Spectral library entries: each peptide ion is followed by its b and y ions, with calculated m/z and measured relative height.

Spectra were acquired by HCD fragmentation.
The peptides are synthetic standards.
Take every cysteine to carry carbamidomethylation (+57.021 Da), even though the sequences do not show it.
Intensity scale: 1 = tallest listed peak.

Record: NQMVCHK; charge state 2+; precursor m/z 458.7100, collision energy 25
'674.3113': 1.00 [y5]
'243.1088': 0.51 [b2]
'543.2708': 0.31 [y4]
'444.2024': 0.18 [y3]
'374.1493': 0.15 [b3]
'147.1128': 0.11 [y1]
'401.6886': 0.11 [y6++]
'284.1717': 0.05 [y2]
'802.3698': 0.04 [y6]
'337.6593': 0.03 [y5++]

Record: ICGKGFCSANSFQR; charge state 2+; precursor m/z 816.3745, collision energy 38
'1173.5106': 1.00 [y10]
'969.4207': 0.47 [y8]
'809.3900': 0.36 [y7]
'1358.6270': 0.27 [y12]
'175.1190': 0.26 [y1]
'1116.4891': 0.26 [y9]
'651.3064': 0.22 [y11++]
'651.3209': 0.22 [y5]
'274.1220': 0.19 [b2]
'722.3580': 0.17 [y6]
'537.2780': 0.13 [y4]
'759.8325': 0.11 [y13++]
'303.1775': 0.09 [y2]
'450.2459': 0.08 [y3]
'1301.6056': 0.07 [y11]
'516.2599': 0.06 [b5]
'331.1435': 0.06 [b3]
'679.8171': 0.04 [y12++]
'1518.6576': 0.04 [y13]
'663.3283': 0.02 [b6]
'459.2384': 0.02 [b4]

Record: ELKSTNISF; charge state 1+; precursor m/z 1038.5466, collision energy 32
'786.4356': 1.00 [b7]
'796.4199': 0.63 [y7]
'458.2609': 0.62 [b4]
'559.3086': 0.47 [b5]
'673.3515': 0.39 [b6]

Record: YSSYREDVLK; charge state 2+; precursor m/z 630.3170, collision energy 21
'1113.5211': 1.00 [b9]
'359.2653': 0.80 [y3]
'901.3687': 0.72 [b7]
'147.1128': 0.67 [y1]
'1000.4371': 0.55 [b8]
'260.1969': 0.36 [y2]
'505.2693': 0.16 [y8++]
'474.2922': 0.07 [y4]
'557.2642': 0.06 [b9++]
'251.1026': 0.06 [b2]
'1009.5313': 0.06 [y8]
'1096.5634': 0.05 [y9]
'603.3348': 0.05 [y5]

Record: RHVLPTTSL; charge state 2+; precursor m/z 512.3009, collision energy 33
'506.3198': 1.00 [b4]
'219.1339': 0.33 [y2]
'704.4202': 0.21 [b6]
'805.4679': 0.16 [b7]
'393.2357': 0.15 [b3]
'518.2820': 0.15 [y5]
'132.1019': 0.13 [y1]
'253.6635': 0.07 [b4++]
'892.4999': 0.07 [b8]
'320.1816': 0.05 [y3]
'352.7137': 0.05 [b6++]
'302.1899': 0.05 [b5++]
'294.1673': 0.04 [b2]
'631.3661': 0.03 [y6]
'603.3726': 0.02 [b5]
'421.2293': 0.01 [y4]
'403.2376': 0.01 [b7++]
'446.7536': 0.01 [b8++]
'110.0706': 0.01 [Imm-H]